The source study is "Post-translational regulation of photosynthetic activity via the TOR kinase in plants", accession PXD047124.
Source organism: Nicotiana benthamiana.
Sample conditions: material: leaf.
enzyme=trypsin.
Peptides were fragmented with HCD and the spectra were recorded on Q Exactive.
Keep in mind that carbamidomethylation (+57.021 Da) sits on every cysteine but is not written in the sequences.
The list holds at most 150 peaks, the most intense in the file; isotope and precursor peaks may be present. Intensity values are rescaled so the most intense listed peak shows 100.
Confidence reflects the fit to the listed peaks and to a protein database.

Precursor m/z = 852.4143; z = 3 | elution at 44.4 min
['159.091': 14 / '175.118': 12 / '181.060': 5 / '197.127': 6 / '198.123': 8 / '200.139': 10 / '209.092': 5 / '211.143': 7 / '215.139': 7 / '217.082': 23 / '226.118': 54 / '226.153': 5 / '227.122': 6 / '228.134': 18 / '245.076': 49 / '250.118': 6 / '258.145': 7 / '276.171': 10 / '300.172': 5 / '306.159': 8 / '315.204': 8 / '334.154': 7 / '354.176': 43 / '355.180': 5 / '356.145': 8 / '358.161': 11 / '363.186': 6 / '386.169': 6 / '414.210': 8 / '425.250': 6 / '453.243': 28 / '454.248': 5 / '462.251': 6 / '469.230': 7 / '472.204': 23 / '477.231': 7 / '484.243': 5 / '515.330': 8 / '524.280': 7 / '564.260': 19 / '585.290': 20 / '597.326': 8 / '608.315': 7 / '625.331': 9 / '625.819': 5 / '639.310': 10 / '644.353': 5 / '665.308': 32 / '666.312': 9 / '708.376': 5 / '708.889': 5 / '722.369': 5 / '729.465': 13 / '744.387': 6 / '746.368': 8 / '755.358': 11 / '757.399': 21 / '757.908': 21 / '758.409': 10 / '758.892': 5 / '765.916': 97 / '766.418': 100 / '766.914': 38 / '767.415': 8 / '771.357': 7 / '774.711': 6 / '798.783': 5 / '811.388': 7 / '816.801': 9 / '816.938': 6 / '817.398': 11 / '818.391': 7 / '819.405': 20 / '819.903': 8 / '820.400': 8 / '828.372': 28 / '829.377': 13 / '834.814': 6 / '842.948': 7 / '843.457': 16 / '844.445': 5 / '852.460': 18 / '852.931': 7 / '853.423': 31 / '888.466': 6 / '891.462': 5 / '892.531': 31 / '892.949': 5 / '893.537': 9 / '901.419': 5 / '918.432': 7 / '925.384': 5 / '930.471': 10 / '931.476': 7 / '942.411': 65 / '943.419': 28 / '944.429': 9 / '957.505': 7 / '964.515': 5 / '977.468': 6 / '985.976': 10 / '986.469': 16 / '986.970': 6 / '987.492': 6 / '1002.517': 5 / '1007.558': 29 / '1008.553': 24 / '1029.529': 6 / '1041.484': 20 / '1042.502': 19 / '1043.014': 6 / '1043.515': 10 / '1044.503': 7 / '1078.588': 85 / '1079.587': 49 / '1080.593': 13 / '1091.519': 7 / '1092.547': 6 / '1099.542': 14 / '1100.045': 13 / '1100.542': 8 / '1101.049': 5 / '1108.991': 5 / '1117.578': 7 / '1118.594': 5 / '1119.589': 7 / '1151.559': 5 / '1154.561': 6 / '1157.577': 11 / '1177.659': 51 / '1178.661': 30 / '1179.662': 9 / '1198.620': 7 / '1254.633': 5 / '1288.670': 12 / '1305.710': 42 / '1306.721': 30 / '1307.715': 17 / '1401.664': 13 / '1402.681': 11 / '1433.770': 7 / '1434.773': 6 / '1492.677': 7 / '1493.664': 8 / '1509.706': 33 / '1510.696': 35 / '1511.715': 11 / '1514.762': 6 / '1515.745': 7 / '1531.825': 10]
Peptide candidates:
  DEINLWFKPEELVNYTSNSEK (prob. 99%)
Modified residues: none
Formula: C115H171N27O39
Mass error: -0.7 ppm
Cleavages seen: 15 of 20
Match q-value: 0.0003
Order not fixed by the main ion series: D1-E2, P9-E11, S19-K21
Ion assignments:
  942.41 y8
  245.08 b2
  1509.71 y13
  665.31 y6
  828.37 y7
  943.42 y8 isotope
  217.08 a2
  472.20 b4
  585.29 b5
  819.41 y14++
  1041.48 y9
  564.26 y5
  159.09 W immonium
  1099.54 y18++
  1100.05 y18++ isotope
  1401.66 b11
  829.38 y7 isotope
  755.36 y13++
  358.16 b3
  985.98 y16++
  944.43 y8 2nd isotope
  666.31 y6 isotope
  356.15 int(PEE)
  1100.54 y18++ 2nd isotope
  820.40 y14++ 2nd isotope
  819.90 y14++ isotope
  414.21 int(NLW)
  469.23 int(PEEL)
  477.23 y4
  918.43 b7
  771.36 b6
  258.15 y2-H2O
  1492.68 y13-NH3
  1154.56 y10
  977.47 y16-NH3++
  1514.76 b12
  987.49 b16-H2O++
  462.25 int(WFK)
  363.19 y3
  892.95 y15++
  1101.05 y18++ 3rd isotope
  901.42 b7-NH3
  925.38 y8-NH3
  484.24 int(KPEE)
Another precursor seems to contribute: ATPQQVADYTLNLLR/2 at m/z 851.96, with y1 175.12, y4 515.33, b6 625.33, y6 729.47, b8 811.39, y9 1078.59, y10 1177.66, y11 1305.71, y12 1433.77